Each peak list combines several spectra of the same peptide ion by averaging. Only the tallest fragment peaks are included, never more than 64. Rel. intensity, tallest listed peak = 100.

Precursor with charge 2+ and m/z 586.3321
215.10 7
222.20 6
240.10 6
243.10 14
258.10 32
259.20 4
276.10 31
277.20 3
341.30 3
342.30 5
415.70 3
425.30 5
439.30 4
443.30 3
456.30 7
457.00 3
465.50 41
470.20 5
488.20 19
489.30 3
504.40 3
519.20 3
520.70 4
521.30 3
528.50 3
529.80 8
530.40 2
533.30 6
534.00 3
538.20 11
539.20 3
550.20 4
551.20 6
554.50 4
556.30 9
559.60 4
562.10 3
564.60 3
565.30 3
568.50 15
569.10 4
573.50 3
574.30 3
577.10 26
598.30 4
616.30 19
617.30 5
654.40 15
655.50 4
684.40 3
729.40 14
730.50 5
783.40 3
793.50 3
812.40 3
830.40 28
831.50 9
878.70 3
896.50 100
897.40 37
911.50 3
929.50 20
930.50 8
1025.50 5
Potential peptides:
* LEVTIKPDEK	secure
Protein's organism: Schizosaccharomyces pombe | Order not fixed by the main ion series: P7-D8
Assigned peaks: 215.10 [a_2+], 243.10 [b_2+], 258.10 [y_2-H2O+], 276.10 [y_2+], 342.30 [b_3+], 415.70 [y_7++], 425.30 [b_4-H2O+], 443.30 [b_4+], 465.50 [y_8++], 470.20 [y_4-H2O+], 488.20 [y_4+], 489.30 [y_4+ M+1], 529.80 [y_9++], 538.20 [b_5-H2O+], 539.20 [b_5-H2O+ M+1], 556.30 [b_5+], 577.10 [precursor-H2O++], 598.30 [y_5-H2O+], 616.30 [y_5+], 617.30 [y_5+ M+1], 684.40 [b_6+], 729.40 [y_6+], 730.50 [y_6+ M+1], 812.40 [y_7-H2O+], 830.40 [y_7+], 831.50 [y_7+ M+1], 896.50 [b_8+], 897.40 [b_8+ M+1], 911.50 [y_8-H2O+], 929.50 [y_8+], 930.50 [y_8+ M+1], 1025.50 [b_9+]

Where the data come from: organism=Schizosaccharomyces pombe. Tandem mass spectra were obtained by CID. Fragments were measured at unit resolution, so match them within 0.5 m/z.